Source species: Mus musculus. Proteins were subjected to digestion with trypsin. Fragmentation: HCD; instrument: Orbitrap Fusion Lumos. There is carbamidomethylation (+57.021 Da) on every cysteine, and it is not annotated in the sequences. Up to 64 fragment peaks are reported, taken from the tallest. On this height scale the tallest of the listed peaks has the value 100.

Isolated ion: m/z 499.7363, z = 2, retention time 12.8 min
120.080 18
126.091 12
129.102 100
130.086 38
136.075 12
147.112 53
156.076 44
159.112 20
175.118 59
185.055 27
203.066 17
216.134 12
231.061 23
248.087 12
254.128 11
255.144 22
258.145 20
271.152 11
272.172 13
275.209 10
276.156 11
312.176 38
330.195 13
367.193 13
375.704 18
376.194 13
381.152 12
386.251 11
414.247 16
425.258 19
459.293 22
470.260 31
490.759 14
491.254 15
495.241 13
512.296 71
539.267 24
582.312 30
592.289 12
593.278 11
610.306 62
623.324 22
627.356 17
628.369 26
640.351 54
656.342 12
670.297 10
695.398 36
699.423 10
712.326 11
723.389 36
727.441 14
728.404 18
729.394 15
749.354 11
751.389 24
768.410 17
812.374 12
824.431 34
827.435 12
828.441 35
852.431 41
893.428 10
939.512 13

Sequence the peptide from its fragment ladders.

For the precursor at m/z 499.7363 in charge state 2+, the neutral mass is 997.458 Da.

Take water plus a proton (19.018) as the start and read the y series from the C-terminus:
y1 175.118: +156.100 = R
y2 312.176: +137.058 = H
y3 425.258: +113.082 = L/I
y4 512.296: +87.038 = S
y5 640.351: +128.055 = Q
y6 768.410: +128.059 = Q
Subtracting the last y ion from MH+: 230.06 = perhaps D + D

Putting the steps together: [230.06]QQSLHR. This is not a full sequence. Read L as L or I.

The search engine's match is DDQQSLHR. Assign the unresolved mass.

230.06 = DD (calculated 230.054)
Its calculated mass is 997.458 Da, and the precursor gives 997.458.

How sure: 0.99
Fragment annotation: y4 512.296, y1 175.118, y5 640.351, y2 312.176, y6-NH3 751.389, b2 231.061, y5-NH3 623.324, y3 425.258, y6-H2O(2+) 375.704, y6 768.410, a2 203.066, y6-NH3(2+) 376.194
Likely co-fragmented peptide: NRPGNALEK/2 at m/z 499.77, with y1 147.112, b2 271.152, y2 276.156, b5 539.267, b6 610.306, b7 723.389, b8 852.431